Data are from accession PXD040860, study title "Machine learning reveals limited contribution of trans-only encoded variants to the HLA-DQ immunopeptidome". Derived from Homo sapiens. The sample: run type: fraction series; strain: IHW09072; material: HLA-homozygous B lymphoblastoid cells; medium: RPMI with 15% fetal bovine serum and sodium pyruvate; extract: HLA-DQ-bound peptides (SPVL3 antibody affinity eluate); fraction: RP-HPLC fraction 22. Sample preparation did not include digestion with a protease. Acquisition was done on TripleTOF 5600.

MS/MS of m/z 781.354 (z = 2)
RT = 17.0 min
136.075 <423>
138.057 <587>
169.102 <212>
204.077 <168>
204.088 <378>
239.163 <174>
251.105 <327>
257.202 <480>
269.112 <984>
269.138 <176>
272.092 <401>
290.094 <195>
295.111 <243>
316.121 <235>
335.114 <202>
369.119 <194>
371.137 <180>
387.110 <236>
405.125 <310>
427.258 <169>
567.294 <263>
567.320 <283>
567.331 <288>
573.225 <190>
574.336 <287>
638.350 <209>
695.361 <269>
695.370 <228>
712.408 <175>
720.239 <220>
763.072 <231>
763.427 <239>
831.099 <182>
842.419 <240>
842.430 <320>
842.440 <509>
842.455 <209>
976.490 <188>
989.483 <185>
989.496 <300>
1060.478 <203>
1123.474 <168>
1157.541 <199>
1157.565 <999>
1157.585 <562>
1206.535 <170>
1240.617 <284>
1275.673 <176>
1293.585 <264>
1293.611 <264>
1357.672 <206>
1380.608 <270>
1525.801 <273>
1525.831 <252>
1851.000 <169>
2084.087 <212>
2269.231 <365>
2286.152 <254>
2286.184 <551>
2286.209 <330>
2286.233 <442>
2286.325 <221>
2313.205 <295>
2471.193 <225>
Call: SSDDPAM[Oxidation]FGAKGLSY [very strong]
Modified residues: oxidation on M7; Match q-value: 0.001; Species: Homo sapiens; Measured neutral mass: 1560.693 Da; Stretches of unproven order: S1-D3, P5-A6, G12-L13
Marked peaks: 136.075 immonium Y, 251.105 y2-H2O+, 269.112 y2+, 272.092 b3-H2O+, 290.094 b3+, 387.110 b4-H2O+, 405.125 b4+, 567.320 y5+, 573.225 b6+, 638.350 y6+, 695.370 y7+, 720.239 b7+, 842.440 y8+, 989.483 y9+, 1123.474 b11+, 1157.565 y11+, 1293.585 b13+, 1380.608 b14+